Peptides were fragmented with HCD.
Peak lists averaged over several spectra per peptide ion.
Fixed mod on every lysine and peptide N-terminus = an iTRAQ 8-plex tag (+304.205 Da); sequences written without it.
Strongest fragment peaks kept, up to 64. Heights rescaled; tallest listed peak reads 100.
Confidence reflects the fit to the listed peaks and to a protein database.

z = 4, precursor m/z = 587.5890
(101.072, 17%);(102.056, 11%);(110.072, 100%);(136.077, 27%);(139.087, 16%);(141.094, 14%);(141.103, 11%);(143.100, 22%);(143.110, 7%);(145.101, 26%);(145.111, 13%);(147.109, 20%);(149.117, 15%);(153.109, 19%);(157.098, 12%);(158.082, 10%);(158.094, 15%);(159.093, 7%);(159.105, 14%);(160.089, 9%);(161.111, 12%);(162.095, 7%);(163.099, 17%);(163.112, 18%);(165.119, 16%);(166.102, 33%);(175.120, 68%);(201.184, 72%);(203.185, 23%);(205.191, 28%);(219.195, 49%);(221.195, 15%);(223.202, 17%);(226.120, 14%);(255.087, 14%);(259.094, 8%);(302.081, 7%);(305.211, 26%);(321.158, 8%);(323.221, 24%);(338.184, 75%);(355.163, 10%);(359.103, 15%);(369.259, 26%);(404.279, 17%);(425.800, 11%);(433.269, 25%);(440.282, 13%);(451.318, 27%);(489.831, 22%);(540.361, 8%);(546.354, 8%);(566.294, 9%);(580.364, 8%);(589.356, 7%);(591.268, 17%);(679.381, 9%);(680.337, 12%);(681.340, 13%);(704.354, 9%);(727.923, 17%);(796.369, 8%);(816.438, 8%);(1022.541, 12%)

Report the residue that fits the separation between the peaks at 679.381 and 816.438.
With a residue mass of 137.059, histidine (H) matches the gap of 137.057.

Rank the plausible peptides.
QLKPQEAQHLLDYR
Chance of being right: 99%

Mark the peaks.
175.120 [y1]; 338.184 [y2]; 566.294 [y4]; 679.381 [y5]; 816.438 [y6]; 433.269 [b1]; 546.354 [b2]; 489.831 [b3^2+]; 158.094 [y1-NH3]; 321.158 [y2-NH3]; 355.163 [PQE internal]; 101.072 [immonium Q]; 102.056 [immonium E]; 110.072 [immonium H]; 136.077 [immonium Y]; 305.211 [intact tag]